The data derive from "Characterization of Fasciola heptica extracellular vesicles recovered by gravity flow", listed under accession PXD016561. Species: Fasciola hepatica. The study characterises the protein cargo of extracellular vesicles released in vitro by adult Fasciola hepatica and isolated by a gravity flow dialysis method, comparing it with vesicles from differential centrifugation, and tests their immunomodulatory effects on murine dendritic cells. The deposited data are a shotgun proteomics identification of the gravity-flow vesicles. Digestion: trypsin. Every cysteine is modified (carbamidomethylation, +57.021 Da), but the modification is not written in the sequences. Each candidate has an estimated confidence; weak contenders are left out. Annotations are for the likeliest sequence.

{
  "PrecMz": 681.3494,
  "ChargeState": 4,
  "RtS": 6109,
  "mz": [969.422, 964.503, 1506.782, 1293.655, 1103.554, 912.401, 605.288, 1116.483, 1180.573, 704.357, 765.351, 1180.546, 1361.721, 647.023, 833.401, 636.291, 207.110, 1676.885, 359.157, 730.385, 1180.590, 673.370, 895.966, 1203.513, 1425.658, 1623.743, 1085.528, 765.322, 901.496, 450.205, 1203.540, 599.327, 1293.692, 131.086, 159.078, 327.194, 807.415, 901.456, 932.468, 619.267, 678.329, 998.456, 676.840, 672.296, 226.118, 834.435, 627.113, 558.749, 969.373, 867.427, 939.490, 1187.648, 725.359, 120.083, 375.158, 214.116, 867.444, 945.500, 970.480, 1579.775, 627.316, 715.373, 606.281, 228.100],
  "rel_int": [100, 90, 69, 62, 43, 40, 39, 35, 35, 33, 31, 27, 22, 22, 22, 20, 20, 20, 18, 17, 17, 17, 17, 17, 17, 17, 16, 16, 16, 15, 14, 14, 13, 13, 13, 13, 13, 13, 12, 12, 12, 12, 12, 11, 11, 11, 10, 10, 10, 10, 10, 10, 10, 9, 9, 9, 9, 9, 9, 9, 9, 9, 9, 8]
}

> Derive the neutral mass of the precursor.
By the relation M = (m/z − 1.00728) × 4, M is 2721.368 Da.

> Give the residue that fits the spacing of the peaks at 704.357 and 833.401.
The separation is 129.044, consistent with glutamate (E) at residue mass 129.043.

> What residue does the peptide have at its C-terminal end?
Arginine [R].

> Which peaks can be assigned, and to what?
y6 at 730.39, y7 +H at 867.44, y8 +P at 964.50, y10 +SE at 1180.57, y11 +L at 1293.66, y13 +NV at 1506.78, y15 +GI at 1676.89, y16++ +N at 895.97, y17++ +V at 945.50, b3 +DKD at 359.16, b5 +FV at 605.29, b6 +V at 704.36, b7 +E at 833.40, b8 +V at 932.47, b10 +NG at 1103.55, b13++ +INV at 715.37, b2-H2O at 226.12, b10-H2O at 1085.53, p-H2O++++ at 676.84, F immonium at 120.08

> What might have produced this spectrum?
  DKDFVVEVNGINVLSEPHNQVVDR, 99%

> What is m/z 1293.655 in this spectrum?
m/z 1293.655 = y11; the last 11 residues (LSEPHNQVVDR), charge 1+.

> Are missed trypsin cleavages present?
No cut occurred after K2, so the count is 1.

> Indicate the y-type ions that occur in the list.
y6, y7, y8, y10, y11, y13, y15, y16 and y17.

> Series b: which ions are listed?
b3, b5, b6, b7, b8, b10 and b13.